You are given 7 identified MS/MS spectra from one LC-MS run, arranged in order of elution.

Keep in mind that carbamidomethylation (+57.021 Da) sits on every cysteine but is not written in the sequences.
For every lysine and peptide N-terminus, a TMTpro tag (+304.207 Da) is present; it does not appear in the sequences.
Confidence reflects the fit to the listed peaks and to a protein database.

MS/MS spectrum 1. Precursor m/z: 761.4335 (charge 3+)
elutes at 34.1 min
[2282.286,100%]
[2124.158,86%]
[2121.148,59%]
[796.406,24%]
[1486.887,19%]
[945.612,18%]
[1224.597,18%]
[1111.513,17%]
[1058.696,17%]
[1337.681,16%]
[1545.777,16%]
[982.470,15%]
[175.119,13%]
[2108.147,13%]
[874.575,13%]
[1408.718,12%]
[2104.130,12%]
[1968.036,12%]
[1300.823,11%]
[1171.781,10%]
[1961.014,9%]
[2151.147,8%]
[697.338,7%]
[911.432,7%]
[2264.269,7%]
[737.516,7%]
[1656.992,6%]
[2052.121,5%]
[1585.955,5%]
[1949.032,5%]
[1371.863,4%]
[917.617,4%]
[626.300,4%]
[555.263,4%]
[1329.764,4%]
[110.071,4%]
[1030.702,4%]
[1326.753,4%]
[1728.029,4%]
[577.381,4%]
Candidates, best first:
  KHALLEADVAAHQDR, 99%
Cleavages seen: 12 of 14
Annotation:
m/z 2282.29: parent
m/z 796.41: y7
m/z 1486.89: b8
m/z 945.61: b3
m/z 1224.60: y11
m/z 1111.51: y10
m/z 1058.70: b4
m/z 1337.68: y12
m/z 1545.78: y14
m/z 982.47: y9
m/z 175.12: y1
m/z 874.58: b2
m/z 1408.72: y13
m/z 1300.82: b6
m/z 1171.78: b5
m/z 697.34: y6
m/z 911.43: y8
m/z 737.52: b1
m/z 1656.99: b10
m/z 1585.96: b9
m/z 1371.86: b7
m/z 917.62: a3
m/z 626.30: y5
m/z 555.26: y4
m/z 110.07: Imm-H
m/z 1030.70: a4
m/z 1728.03: b11

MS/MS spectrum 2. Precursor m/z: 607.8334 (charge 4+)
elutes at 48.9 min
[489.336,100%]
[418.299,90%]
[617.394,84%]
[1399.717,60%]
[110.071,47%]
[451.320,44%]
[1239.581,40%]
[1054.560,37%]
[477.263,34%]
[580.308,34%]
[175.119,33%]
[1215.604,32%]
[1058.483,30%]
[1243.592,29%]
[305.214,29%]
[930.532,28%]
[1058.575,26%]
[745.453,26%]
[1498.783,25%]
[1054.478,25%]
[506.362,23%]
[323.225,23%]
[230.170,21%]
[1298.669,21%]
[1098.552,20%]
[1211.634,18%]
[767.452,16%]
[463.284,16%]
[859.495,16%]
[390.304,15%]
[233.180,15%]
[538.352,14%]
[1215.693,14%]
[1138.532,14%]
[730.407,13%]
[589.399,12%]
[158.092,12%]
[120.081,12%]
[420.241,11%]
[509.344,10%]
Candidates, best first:
  LAQQNAVTSLSEDCKR, 99%
Cleavages seen: 12 of 15
From protein: Protein-tyrosine kinase 2-beta (Ptk2b, P70600)
Annotation:
m/z 489.34: b2
m/z 418.30: b1
m/z 617.39: b3
m/z 1399.72: y9
m/z 175.12: y1
m/z 305.21: whole tag
m/z 930.53: b6
m/z 745.45: b4
m/z 1498.78: y10
m/z 1298.67: y8
m/z 1098.55: y6
m/z 1211.63: y7
m/z 767.45: y3
m/z 859.50: b5
m/z 390.30: a1
m/z 589.40: a3
m/z 158.09: y1-NH3

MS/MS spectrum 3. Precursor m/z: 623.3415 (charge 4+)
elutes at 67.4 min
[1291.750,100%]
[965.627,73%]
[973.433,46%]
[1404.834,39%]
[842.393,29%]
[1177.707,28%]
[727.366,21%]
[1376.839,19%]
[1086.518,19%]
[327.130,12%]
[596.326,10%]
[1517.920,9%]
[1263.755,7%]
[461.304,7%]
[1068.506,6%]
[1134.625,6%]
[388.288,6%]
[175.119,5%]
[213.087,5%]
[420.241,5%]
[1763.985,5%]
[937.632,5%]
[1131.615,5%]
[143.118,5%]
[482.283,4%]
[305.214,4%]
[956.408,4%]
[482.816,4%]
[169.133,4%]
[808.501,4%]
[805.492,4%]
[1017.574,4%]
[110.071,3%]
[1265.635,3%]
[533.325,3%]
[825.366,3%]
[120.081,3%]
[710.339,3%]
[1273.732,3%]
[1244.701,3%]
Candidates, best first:
  DIKPDNILMDMNGHIR, 99%
Cleavages seen: 12 of 15
From protein: Serine/threonine-protein kinase MRCK alpha (Cdc42bpa, O54874)
Annotation:
m/z 1291.75: b6
m/z 965.63: b3
m/z 973.43: y8
m/z 1404.83: b7
m/z 842.39: y7
m/z 1177.71: b5
m/z 727.37: y6
m/z 1376.84: a7
m/z 1086.52: y9
m/z 327.13: int. PDN
m/z 596.33: y5
m/z 1517.92: b8
m/z 1263.76: a6
m/z 1068.51: y9-H2O
m/z 175.12: y1
m/z 213.09: int. PD
m/z 420.24: b1
m/z 1763.99: b10
m/z 937.63: a3
m/z 482.28: y4
m/z 305.21: whole tag
m/z 956.41: y8-NH3
m/z 110.07: Imm-H
m/z 533.33: b2
m/z 825.37: y7-NH3
m/z 710.34: y6-NH3
m/z 1273.73: b6-H2O

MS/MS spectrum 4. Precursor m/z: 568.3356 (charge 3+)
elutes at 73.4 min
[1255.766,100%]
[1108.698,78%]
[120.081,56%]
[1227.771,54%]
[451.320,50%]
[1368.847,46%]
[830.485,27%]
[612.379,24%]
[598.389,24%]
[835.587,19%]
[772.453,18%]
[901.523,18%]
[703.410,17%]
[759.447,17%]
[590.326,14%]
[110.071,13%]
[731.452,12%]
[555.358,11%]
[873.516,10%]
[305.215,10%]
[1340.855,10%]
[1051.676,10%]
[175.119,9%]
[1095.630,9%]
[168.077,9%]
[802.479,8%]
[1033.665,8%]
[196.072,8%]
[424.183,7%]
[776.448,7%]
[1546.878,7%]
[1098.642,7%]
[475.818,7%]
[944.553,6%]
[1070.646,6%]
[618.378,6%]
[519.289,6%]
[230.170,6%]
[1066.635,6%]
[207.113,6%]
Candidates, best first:
  LHGFAAVLAIGSSR, 99%
Cleavages seen: 9 of 13
Annotation:
m/z 120.08: Imm-F
m/z 830.49: b5
m/z 612.38: b3
m/z 901.52: b6
m/z 703.41: y7
m/z 759.45: b4
m/z 590.33: y6
m/z 110.07: Imm-H
m/z 731.45: a4
m/z 555.36: b2
m/z 873.52: y9
m/z 305.22: whole tag
m/z 175.12: y1
m/z 802.48: y8
m/z 944.55: y10
m/z 519.29: y5
Probably co-isolated: KVNTGFLMSSFK [z=4] - y1 451.32, y2 598.39, y4 772.45, b4 1051.68, b5 1108.70, b6 1255.77, b7 1368.85

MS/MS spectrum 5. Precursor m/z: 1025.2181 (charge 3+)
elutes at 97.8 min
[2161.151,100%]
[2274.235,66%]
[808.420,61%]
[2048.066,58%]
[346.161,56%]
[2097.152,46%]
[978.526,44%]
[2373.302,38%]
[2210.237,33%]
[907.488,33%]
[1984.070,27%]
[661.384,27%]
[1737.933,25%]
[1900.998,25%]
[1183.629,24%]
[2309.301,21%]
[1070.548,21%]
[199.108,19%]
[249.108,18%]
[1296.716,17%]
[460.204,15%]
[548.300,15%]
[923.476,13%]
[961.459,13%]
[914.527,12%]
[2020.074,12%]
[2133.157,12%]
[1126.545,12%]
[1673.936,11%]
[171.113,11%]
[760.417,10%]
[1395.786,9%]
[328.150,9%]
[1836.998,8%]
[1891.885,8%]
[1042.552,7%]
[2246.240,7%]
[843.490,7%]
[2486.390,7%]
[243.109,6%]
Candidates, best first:
  NEIM[Oxidation]VAPDKDYFLIVIQNPTE, 99%
Cleavages seen: 15 of 20
Annotation:
m/z 2161.15: b13
m/z 2274.24: b14
m/z 808.42: b4
m/z 2048.07: b12
m/z 346.16: y3
m/z 2097.15: b13-CH4SO
m/z 978.53: b6
m/z 2373.30: b15
m/z 2210.24: b14-CH4SO
m/z 907.49: b5
m/z 1984.07: b12-CH4SO
m/z 661.38: b3
m/z 1737.93: b10
m/z 1901.00: b11
m/z 2309.30: b15-CH4SO
m/z 1070.55: int. PDKDYF
m/z 199.11: int. PT
m/z 249.11: y2
m/z 460.20: y4
m/z 548.30: b2
m/z 923.48: int. PDKDY
m/z 914.53: b6-CH4SO
m/z 2020.07: a12
m/z 2133.16: a13
m/z 1673.94: b10-CH4SO
m/z 171.11: int. VA
m/z 760.42: int. PDKD
m/z 328.15: y3-H2O
m/z 1837.00: b11-CH4SO
m/z 2246.24: a14
m/z 843.49: b5-CH4SO
m/z 2486.39: b16
m/z 243.11: int. QN

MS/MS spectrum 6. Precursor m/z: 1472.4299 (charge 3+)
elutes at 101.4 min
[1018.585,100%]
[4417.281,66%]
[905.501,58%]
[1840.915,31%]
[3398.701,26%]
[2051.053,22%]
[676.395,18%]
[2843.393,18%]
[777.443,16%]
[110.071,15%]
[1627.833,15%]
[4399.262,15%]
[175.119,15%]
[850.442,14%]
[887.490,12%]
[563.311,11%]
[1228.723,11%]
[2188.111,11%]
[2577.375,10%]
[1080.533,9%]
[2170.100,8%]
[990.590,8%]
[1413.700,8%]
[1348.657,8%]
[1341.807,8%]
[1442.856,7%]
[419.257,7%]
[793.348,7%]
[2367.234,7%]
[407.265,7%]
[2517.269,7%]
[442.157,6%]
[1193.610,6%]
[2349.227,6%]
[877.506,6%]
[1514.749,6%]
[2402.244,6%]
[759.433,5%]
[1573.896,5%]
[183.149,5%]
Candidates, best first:
  NGSITQIPILTMPNDDITHPIPDLTGYITEGQIYVDR, 90%
Cleavages seen: 17 of 36
From protein: V-type proton ATPase subunit B, brain isoform (Atp6v1b2, P62815)
Annotation:
m/z 1018.59: b7
m/z 905.50: b6
m/z 676.40: b4
m/z 777.44: b5
m/z 110.07: Imm-H
m/z 1627.83: y14
m/z 175.12: y1
m/z 850.44: y7
m/z 887.49: b6-H2O
m/z 563.31: b3
m/z 1228.72: b9
m/z 1080.53: y9
m/z 2170.10: y19-NH3
m/z 990.59: a7
m/z 1413.70: y12
m/z 1341.81: b10
m/z 1442.86: b11
m/z 419.26: b1
m/z 442.16: int. PNDD
m/z 1193.61: y10
m/z 2349.23: b19-NH3
m/z 877.51: a6
m/z 1514.75: y13
m/z 759.43: b5-H2O
m/z 1573.90: b12

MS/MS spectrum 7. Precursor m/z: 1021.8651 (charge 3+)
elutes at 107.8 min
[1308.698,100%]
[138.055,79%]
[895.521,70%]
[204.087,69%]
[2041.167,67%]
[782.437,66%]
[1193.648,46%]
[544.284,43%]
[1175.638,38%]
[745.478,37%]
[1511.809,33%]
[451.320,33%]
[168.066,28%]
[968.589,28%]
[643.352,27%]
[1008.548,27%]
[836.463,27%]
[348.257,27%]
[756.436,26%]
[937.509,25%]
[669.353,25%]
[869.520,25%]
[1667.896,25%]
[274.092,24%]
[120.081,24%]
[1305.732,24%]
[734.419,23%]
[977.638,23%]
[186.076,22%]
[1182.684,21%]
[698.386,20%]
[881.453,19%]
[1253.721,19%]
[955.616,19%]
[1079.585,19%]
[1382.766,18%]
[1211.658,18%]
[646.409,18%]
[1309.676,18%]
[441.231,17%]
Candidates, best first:
  CGLVM[Oxidation]LSNLVEAFTEAATGSSAVFLR, 90%
Cleavages seen: 8 of 25
Annotation:
m/z 1308.70: b9
m/z 1008.55: y10
m/z 836.46: y8
m/z 937.51: y9
m/z 120.08: Imm-F
m/z 734.42: b4
m/z 881.45: b5
m/z 1079.59: y11
m/z 1309.68: y13
Probably co-isolated: SNYLLNTTIAGVEEADVVLLVGTNPR [z=3] - y5 544.28, y6 643.35, b3 669.35, y7 756.44, b4 782.44, y8 869.52, b5 895.52, y9 968.59, y11 1182.68, b8 1211.66, y12 1253.72, y13 1382.77, y14 1511.81, y16 1667.90

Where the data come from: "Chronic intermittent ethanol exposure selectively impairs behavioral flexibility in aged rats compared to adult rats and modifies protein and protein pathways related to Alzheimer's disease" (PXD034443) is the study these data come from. This sample is of Rattus norvegicus origin. Recorded for this sample: material: hippocampus; time: aged (70 weeks old at start); tmt mix: ethanol gavage and water gavage rats; fraction: 4. The sample was digested using trypsin. What were the spectra measured on? Q Exactive HF.